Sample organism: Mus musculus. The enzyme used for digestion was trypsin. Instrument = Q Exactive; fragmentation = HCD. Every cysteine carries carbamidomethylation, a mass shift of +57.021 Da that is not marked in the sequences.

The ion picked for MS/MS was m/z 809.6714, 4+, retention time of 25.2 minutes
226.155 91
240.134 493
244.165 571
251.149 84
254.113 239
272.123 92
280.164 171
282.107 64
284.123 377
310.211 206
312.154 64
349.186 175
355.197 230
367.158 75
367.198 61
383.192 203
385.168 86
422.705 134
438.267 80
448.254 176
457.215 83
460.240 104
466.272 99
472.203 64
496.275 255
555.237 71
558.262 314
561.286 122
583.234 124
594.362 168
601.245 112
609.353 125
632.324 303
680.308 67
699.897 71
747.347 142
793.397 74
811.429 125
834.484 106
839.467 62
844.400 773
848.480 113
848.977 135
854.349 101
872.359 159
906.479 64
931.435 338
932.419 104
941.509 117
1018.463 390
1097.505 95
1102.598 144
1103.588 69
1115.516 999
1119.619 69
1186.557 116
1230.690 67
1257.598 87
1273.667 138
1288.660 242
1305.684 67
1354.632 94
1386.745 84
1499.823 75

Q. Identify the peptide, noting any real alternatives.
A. ADPVLLNNHSNLKPAPTVPAAPSSPDATSEPK (prob. 99%)

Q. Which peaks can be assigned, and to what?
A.
226.155,y2-H2O
240.134,int PAA
244.165,y2
254.113,int PSS-H2O
272.123,int PSS
284.123,b3
310.211,int PVL
312.154,int DPV
355.197,y3-H2O
367.198,int PAPT
383.192,b4
385.168,int PDAT
422.705,y8++
457.215,y9-H2O++
460.240,y4
472.203,int PDATS
496.275,b5
555.237,int PSSPDA
558.262,y11++
561.286,y5
601.245,int PDATSE
609.353,b6
632.324,y6
747.347,y7
844.400,y8
931.435,y9
941.509,b18++
1018.463,y10
1097.505,y11-H2O
1115.516,y11
1186.557,y12
1257.598,y13
1288.660,b12
1354.632,y14